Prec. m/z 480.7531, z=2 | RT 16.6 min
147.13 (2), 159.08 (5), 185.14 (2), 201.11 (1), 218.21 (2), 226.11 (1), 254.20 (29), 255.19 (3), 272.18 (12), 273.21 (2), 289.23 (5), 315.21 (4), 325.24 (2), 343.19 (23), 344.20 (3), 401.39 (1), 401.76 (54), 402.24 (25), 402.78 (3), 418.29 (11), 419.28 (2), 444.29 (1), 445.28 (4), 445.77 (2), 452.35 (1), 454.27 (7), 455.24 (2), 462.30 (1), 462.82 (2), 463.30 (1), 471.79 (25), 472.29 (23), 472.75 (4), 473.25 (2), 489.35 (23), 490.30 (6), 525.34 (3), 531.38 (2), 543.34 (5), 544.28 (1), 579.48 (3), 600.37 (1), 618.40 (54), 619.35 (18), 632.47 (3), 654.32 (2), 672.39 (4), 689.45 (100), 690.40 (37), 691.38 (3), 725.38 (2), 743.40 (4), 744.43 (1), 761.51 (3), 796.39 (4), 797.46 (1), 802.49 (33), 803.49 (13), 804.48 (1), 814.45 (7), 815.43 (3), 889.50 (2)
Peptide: ASIAEAEAAK
Confidence: confident, 99%
PTMs: none
Formula: C40H69N11O16
Precursor mass error: -0.8 ppm
Explained intensity: 84%
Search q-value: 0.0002
From protein: Transketolase (Blon_1096, B7GQV6)
Measured neutral mass: 959.492 Da
Fragment matches: {"y1 +K": 147.13, "y2 +A": 218.21, "y3 +A": 289.23, "y4 +E": 418.29, "y5 +A": 489.35, "y6 +E": 618.40, "y7 +A": 689.45, "y8 +I": 802.49, "y8++": 401.76, "y9++ +S": 445.28, "b2 +AS": 159.08, "b3 +I": 272.18, "b4 +A": 343.19, "b6 +EA": 543.34, "b8 +EA": 743.40, "b9 +A": 814.45, "b3-H2O": 254.20, "b4-H2O": 325.24, "b5-H2O": 454.27, "b6-H2O": 525.34, "b7-H2O": 654.32, "b8-H2O": 725.38, "b9-H2O": 796.39, "a4": 315.21, "prec-H2O++": 471.79, "y4 isotope": 419.28, "b5-H2O isotope": 455.24, "y5 isotope": 490.30, "b6 isotope": 544.28, "y6 isotope": 619.35, "y7 isotope": 690.40, "b8 isotope": 744.43, "b9-H2O isotope": 797.46, "y8 isotope": 803.49, "b9 isotope": 815.43}

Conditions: Species in the dataset: Bifidobacterium longum subsp. infantis and Bifidobacterium longum subsp. infantis ATCC 15697 = JCM 1222 = DSM 20088. Mid-exponential cell pellets, PBS-washed, lysed in SDS and sonicated; S-Trap reduction, alkylation and trypsin digestion; ZipTip C18 cleanup; Easy-nLC 1000 nanoLC on Orbitrap Fusion, label-free, PEAKS search with 15N as a variable modification. Sample conditions: strain: ATCC 15697 (UMA 272); material: cells; medium: modified MRS with L-cysteine 0.03% only; time: mid-exponential phase. The digest was prepared with trypsin. Instrument used: Orbitrap Fusion. Expect fragment mass errors of up to 0.5 m/z.